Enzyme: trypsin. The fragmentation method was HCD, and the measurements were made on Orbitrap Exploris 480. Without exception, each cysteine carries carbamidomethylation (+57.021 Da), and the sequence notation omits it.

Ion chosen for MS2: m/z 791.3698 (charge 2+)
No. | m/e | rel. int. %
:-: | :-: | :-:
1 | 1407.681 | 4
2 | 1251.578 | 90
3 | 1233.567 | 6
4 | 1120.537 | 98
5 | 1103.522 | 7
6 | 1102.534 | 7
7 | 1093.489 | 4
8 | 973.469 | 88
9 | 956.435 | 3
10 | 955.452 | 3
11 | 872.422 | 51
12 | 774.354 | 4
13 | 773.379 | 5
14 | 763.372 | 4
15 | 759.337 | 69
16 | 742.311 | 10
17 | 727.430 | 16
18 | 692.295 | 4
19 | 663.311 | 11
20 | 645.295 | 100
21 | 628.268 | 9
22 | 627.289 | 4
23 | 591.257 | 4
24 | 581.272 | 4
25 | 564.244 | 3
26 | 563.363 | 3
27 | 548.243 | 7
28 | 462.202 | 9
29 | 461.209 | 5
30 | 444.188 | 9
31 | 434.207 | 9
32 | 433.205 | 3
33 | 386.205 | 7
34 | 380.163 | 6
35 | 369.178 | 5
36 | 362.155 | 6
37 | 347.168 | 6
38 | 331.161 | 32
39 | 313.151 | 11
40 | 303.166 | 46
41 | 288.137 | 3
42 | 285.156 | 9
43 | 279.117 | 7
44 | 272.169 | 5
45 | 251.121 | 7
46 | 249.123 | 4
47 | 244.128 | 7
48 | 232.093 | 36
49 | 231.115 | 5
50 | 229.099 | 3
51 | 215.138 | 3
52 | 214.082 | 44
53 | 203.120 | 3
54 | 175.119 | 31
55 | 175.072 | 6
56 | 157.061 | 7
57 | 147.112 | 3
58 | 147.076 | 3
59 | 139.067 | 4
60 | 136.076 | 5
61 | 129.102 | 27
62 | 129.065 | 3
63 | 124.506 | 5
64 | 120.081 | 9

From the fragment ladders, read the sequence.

Converting the precursor at m/z 791.3698 (2+) to neutral mass gives 1580.725 Da.

y series (read from the C-terminus; start 19.018, water plus a proton):
y1 175.119: +156.101 = R
y3 347.168: +172.049 = a gap that may be D + G (this step gives no order)
y4 461.209: +114.041 = N
y5 548.243: +87.034 = S
y6 645.295: +97.052 = P
y7 759.337: +114.042 = N
y8 872.422: +113.085 = L/I
y9 973.469: +101.047 = T
y10 1120.537: +147.068 = F
y11 1251.578: +131.041 = M
y? 1407.681: +156.103 = a gap that may be R, or G + V (this step gives no order)
Interval from the last y ion to the full peptide (MH+): 174.05 = maybe S + S

b ladder as read from the N-terminus, with a proton (1.007) as the base:
b2 175.072: +174.065 = maybe S + S
b3 232.093: +57.021 = G
b4 331.161: +99.068 = V
b5 462.202: +131.041 = M

Combined: <174.065>GVMFTLNPSN<172.049>R. These steps give only the mass of each gap. Any L could be I.

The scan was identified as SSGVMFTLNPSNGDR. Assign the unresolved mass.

174.065: SS, 174.064 by calculation
172.049: GD, 172.048 by calculation
Whole peptide: calculated 1580.725 Da, measured 1580.725.

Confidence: almost certain, 99%
What each peak is: 120.08 [immonium F]; 147.08 [a2]; 157.06 [b2-H2O]; 175.07 [b2]; 175.12 [y1]; 203.12 [int VM-CO]; 214.08 [b3-H2O]; 215.14 [int TL]; 231.12 [int VM]; 232.09 [b3]; 244.13 [int SGV]; 249.12 [int FT]; 251.12 [int MF-CO]; 279.12 [int MF]; 288.14 [int GVM]; 303.17 [a4]; 313.15 [b4-H2O]; 331.16 [b4]; 347.17 [y3]; 362.16 [int MFT-H2O]; 380.16 [int MFT]; 434.21 [a5]; 444.19 [b5-H2O]; 461.21 [y4]; 462.20 [b5]; 548.24 [y5]; 591.26 [b6-H2O]; 627.29 [y6-H2O]; 628.27 [y6-NH3]; 645.30 [y6]; 742.31 [y7-NH3]; 759.34 [y7]; 872.42 [y8]; 955.45 [y9-H2O]; 956.44 [y9-NH3]; 973.47 [y9]; 1102.53 [y10-H2O]; 1103.52 [b11-H2O]; 1120.54 [y10]; 1233.57 [y11-H2O]; 1251.58 [y11]; 1407.68 [y13]